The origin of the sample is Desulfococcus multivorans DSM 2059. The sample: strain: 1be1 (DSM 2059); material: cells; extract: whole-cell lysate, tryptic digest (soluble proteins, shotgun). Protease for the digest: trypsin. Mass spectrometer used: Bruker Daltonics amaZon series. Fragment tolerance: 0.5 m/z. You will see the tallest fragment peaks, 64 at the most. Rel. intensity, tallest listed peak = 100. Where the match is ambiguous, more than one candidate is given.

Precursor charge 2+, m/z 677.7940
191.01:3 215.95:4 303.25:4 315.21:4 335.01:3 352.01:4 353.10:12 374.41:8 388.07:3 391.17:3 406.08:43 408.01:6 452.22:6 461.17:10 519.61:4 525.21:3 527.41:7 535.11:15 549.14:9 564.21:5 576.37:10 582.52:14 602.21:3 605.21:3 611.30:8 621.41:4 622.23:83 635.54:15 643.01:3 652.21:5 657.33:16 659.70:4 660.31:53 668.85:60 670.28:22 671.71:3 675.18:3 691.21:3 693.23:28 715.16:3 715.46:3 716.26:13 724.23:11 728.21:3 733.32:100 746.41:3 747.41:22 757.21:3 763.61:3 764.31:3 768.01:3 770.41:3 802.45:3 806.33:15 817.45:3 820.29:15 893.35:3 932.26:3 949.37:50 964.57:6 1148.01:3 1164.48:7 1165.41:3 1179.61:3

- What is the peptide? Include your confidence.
  QFDASLASESQGD
Probability: 0.99
Also possible: none

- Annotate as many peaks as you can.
  b7+ = 733.32, y6+ = 622.23, parent-H2O++ = 668.85, b9+ = 949.37, y4+ = 406.08, y7+ = 693.23, y8+ = 806.33, y5+ = 535.11, b8+ = 820.29, b7-NH3+ = 716.26, b5+ = 549.14, b11+ = 1164.48, y9+ = 893.35, y6-NH3+ = 605.21, y4-H2O+ = 388.07, b11+ isotope = 1165.41, b3+ = 391.17, y2+ = 191.01, b8-H2O+ = 802.45, y7-H2O+ = 675.18, b9-NH3+ = 932.26

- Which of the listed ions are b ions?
  b3, b5, b7, b8, b9 and b11.

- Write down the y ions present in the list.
  y2, y4, y5, y6, y7, y8 and y9.

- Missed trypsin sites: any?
  None present.

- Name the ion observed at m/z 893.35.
  What appears at m/z 893.35 is y9+, namely the last 9 residues (SLASESQGD), charge 1+.